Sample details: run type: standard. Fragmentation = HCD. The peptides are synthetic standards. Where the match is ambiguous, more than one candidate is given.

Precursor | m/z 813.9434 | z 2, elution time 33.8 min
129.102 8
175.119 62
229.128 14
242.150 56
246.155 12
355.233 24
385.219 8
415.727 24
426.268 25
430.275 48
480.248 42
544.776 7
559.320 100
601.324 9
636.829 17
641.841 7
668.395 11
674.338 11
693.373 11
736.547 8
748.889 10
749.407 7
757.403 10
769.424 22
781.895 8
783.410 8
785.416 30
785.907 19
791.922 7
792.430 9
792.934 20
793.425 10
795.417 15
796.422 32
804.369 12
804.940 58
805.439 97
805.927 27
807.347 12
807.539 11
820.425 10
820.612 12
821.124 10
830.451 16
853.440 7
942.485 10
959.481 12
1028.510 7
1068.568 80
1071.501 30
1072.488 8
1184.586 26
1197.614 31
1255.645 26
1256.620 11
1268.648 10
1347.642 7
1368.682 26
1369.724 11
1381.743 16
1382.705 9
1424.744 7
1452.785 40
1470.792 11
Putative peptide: LQLAIEERDEAIAR (very strong)
Molecular formula: C69H119N21O24
Precursor mass error: -0.9 ppm
Intensity explained: 69%
Order not fixed by the main ion series: none
Annotation: 175.119 (y1), 246.155 (y2), 430.275 (y4), 559.320 (y5), 674.338 (y6), 830.451 (y7), 415.727 (y7^2+), 959.481 (y8), 480.248 (y8^2+), 544.776 (y9^2+), 601.324 (y10^2+), 636.829 (y11^2+), 693.373 (y12^2+), 757.403 (y13^2+), 242.150 (b2), 355.233 (b3), 426.268 (b4), 668.395 (b6), 1068.568 (b9), 1197.614 (b10), 1268.648 (b11), 1381.743 (b12), 1452.785 (b13), 229.128 (y2-17), 1071.501 (y9-17), 1184.586 (y10-17), 1255.645 (y11-17), 748.889 (y13-17^2+), 804.940 (p-18^2+), 805.439 (p-17^2+)